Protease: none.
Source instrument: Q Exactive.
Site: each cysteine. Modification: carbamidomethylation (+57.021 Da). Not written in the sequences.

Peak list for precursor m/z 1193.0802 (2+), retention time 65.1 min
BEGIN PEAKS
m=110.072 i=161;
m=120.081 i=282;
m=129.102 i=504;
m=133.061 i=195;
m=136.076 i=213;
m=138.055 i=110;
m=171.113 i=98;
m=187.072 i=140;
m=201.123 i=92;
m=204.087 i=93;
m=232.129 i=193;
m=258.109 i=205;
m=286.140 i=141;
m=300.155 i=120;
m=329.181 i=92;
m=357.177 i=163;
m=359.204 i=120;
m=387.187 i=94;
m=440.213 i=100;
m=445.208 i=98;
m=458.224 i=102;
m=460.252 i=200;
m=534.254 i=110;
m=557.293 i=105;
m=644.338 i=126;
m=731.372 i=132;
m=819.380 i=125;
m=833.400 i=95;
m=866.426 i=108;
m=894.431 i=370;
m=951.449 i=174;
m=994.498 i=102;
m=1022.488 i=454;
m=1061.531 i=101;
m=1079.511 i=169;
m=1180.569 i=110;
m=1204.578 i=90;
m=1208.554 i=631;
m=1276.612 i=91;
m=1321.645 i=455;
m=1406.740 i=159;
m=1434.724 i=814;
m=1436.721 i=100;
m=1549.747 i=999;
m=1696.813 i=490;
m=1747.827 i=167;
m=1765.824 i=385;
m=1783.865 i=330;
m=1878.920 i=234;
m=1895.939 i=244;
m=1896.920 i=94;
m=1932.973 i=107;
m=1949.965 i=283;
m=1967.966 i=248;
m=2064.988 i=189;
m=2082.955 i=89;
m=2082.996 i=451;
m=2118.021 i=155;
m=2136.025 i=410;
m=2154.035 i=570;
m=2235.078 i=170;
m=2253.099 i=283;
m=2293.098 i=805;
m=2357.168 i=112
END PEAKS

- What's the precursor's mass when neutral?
  2384.146 Da, where the mass equals 2 times (m/z − 1.00728).

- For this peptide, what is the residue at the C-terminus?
  N, that is, asparagine.

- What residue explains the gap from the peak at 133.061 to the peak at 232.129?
  Between the peaks lies a gap of 99.068, matching valine (V), for which the residue mass is 99.068.

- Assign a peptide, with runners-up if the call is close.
  TTRTPSSYGAGELLDFSLADAVN
Confidence in the match: 0.99

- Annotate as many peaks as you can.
  120.081: Imm-F | 133.061: y1 | 136.076: Imm-Y | 171.113: AV internal | 187.072: GE internal | 201.123: SL internal | 232.129: y2 | 258.109: AGE internal | 286.140: y3-NH3 | 300.155: GEL internal | 357.177: ADAV internal | 359.204: b3 | 387.187: SLAD internal | 460.252: b4 | 644.338: b6 | 731.372: b7 | 819.380: y8-NH3 | 894.431: b8 | 951.449: b9 | 994.498: a10 | 1022.488: b10 | 1079.511: b11 | 1208.554: b12 | 1321.645: b13 | 1434.724: b14 | 1549.747: b15 | 1696.813: b16 | 1765.824: b17-H2O | 1783.865: b17 | 1878.920: b18-H2O | 1896.920: b18 | 1949.965: b19-H2O | 1967.966: b19 | 2064.988: b20-H2O | 2082.996: b20 | 2136.025: b21-H2O | 2154.035: b21 | 2235.078: b22-H2O | 2253.099: b22